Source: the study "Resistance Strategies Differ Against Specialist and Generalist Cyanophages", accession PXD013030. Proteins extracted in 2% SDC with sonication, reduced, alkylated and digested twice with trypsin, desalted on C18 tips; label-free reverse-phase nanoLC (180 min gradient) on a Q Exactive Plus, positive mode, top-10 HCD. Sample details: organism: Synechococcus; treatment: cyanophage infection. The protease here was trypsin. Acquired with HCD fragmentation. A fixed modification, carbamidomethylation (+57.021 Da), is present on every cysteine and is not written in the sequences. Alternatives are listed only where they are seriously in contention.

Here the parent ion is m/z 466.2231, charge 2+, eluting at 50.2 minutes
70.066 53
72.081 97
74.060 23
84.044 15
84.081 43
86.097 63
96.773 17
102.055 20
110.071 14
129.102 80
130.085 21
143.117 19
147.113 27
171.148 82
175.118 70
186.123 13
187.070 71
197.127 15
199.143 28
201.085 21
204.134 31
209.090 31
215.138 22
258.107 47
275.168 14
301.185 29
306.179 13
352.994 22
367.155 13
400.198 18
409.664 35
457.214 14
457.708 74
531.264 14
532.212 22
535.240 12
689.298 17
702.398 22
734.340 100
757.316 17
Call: RDEMPQR
Confidence in the match: 55%
Could also be: EIADSDPGK, probability 15%
Different peptides fit this precursor.
Observed mass: 930.432 Da
Fragment annotation for the first candidate: 175.118: y1 | 531.264: y4 | 532.212: b4 | 757.316: b6 | 457.214: parent-18(2+) | 457.708: parent-17(2+) | 70.066: imm. P | 84.044: imm. E-18 | 102.055: imm. E